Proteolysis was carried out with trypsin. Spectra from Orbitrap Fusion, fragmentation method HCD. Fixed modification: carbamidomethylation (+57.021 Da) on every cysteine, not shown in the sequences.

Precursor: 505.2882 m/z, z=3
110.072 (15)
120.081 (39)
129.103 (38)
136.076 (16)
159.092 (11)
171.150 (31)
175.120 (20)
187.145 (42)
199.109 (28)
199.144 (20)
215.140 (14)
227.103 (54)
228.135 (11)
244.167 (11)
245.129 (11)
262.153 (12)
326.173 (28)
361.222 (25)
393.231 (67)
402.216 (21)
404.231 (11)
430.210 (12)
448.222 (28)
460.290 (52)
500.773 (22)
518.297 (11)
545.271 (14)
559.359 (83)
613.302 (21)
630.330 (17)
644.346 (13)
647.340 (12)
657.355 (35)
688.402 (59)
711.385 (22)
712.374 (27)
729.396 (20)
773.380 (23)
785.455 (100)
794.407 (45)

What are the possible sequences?
QKFPEVPEVVVSR (99%)

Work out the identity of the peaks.
785.455 = y7, 559.359 = y5, 393.231 = y7++, 688.402 = y6, 227.103 = int PE, 460.290 = y4, 120.081 = immonium F, 171.150 = int VV-CO, 326.173 = int PEV, 199.109 = int PE-CO, 712.374 = b6-NH3, 361.222 = y3, 711.385 = b6-H2O, 613.302 = b5-NH3, 175.120 = y1, 199.144 = int VV, 729.396 = b6, 630.330 = b5, 262.153 = y2, 404.231 = b3, 245.129 = y2-NH3

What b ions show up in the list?
b3, b5 and b6.

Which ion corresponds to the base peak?
The peak at m/z 785.455 is assigned to y7, which represents the last 7 residues (PEVVVSR), charge 1+.

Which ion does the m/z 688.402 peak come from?
At m/z 688.402 the ion is y6, which denotes the last 6 residues (EVVVSR), charge 1+.